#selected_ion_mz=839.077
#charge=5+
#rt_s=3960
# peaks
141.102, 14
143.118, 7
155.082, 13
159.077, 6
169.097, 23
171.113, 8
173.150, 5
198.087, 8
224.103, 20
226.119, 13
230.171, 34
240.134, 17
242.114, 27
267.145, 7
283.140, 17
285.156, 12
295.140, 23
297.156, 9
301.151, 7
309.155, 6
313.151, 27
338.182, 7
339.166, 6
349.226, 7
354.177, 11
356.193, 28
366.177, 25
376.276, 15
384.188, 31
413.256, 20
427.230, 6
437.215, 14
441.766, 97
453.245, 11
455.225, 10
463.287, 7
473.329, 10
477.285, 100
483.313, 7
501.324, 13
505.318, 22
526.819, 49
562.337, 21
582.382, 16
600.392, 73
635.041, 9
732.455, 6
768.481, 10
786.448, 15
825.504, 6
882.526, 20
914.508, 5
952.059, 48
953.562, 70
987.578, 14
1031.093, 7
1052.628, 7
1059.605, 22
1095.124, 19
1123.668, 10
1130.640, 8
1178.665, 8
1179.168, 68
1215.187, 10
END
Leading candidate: (tmt)-LASVPAGGAVAVSAAPGSAAPAAGSAPAAAEEK(tmt)K(tmt)DEK(tmt)
Certainty: high
Not ruled out: none found
Cleavages seen: 18 of 36
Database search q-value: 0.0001
Precursor neutral mass: 4190.349 Da
Peak identities: internal-PGS-H2O = 224.103, internal-PAG = 226.119, cleaved tag = 230.171, internal-AAP = 240.134, internal-PGS = 242.114, internal-PAGG = 283.140, internal-GGAV = 285.156, internal-AAPG = 297.156, internal-APGS = 313.151, internal-PAGGA = 354.177, y(1) = 376.276, internal-PGSAA = 384.188, internal-PAGGAV = 453.245, internal-PAAGSA = 455.225, a(3) = 473.329, b(3)-H2O = 483.313, b(3) = 501.324, y(2) = 505.318, b(4)-H2O = 582.382, b(4) = 600.392, y(11)(3+) = 635.041, y(6)(2+) = 732.455, b(6) = 768.481, y(17)(3+) = 786.448, b(7) = 825.504, b(8) = 882.526, y(11)(2+) = 952.059, b(9) = 953.562, y(12)(2+) = 987.578, y(13)(2+) = 1031.093, b(10) = 1052.628, y(14)(2+) = 1059.605, y(15)(2+) = 1095.124, b(11) = 1123.668, y(16)(2+) = 1130.640, y(17)(2+) = 1179.168

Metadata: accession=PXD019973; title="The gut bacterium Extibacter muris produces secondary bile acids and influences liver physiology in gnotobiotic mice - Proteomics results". In terms of species, the sample is from Mus musculus. Conditions of this sample: material: liver. The protease here was trypsin. Tandem mass spectra were obtained on Q Exactive HF.